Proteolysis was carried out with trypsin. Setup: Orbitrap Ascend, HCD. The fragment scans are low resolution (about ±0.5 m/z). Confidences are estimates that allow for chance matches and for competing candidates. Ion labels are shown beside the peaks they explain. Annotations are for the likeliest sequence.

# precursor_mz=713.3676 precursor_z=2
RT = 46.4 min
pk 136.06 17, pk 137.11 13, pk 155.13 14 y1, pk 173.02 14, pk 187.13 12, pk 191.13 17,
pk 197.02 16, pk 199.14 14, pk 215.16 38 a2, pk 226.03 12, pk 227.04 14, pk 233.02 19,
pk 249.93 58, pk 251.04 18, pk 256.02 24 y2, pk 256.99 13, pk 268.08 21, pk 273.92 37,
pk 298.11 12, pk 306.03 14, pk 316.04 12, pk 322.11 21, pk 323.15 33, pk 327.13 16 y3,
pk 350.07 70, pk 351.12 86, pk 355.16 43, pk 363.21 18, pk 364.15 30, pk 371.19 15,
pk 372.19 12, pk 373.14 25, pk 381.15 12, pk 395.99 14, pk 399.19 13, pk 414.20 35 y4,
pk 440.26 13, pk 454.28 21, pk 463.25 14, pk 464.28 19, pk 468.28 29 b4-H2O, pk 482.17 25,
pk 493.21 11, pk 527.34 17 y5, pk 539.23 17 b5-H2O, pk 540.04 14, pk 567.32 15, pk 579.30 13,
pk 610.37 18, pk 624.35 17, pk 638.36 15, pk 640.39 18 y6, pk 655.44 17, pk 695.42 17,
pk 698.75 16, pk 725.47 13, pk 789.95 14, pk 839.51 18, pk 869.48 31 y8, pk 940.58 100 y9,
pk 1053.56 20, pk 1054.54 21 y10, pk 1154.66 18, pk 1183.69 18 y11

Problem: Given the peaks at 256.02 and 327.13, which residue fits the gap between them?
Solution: Between the peaks lies a gap of 71.11, matching alanine (A), for which the residue mass is 71.04.

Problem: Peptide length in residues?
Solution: The peptide has 13 residues.

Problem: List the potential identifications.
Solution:
#1 ELENANDLLSATK[Label:13C(6)15N(2)] [near certain, 99%]

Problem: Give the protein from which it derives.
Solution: Nucleoprotein TPR (TPR, P12270), residues 352 to 364.